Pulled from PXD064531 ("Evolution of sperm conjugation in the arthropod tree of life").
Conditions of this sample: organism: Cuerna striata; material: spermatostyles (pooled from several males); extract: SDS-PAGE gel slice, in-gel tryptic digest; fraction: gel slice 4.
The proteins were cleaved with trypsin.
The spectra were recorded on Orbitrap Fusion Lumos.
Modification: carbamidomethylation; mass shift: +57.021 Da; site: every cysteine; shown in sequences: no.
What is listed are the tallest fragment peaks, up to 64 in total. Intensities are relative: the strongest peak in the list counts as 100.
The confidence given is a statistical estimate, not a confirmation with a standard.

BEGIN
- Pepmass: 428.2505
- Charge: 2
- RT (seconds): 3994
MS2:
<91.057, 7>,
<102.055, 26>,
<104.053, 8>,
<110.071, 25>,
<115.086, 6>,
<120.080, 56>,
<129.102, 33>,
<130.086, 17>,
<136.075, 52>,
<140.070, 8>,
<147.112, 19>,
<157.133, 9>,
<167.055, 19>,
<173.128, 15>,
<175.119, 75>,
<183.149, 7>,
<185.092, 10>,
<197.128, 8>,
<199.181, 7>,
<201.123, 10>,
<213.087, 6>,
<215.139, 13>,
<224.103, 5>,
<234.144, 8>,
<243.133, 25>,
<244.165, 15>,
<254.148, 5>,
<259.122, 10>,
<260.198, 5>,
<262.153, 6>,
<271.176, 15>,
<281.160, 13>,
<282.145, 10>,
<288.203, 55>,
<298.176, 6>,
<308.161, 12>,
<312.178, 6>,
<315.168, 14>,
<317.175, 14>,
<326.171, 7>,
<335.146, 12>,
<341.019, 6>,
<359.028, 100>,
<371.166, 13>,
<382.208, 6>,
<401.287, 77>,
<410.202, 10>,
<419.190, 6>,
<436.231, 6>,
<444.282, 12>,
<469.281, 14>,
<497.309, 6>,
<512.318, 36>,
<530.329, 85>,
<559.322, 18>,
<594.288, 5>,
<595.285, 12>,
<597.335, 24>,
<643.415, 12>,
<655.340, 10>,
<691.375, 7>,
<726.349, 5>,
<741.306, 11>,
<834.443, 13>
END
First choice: [Gln->pyro-Glu]-QTIELLR
Estimated probability: 99%
Next best: none
Calculated mass: 854.4862 Da | Precursor error: +0.3 ppm | Observed mass: 854.486 Da | Order taken from the database: Q1-T2
Identified fragments:
175.119 → y1
288.203 → y2
401.287 → y3
530.329 → y4
643.415 → y5
213.087 → b2
326.171 → b3
271.176 → y2-NH3
512.318 → y4-H2O
308.161 → b3-H2O
185.092 → a2
298.176 → a3
102.055 → imm. E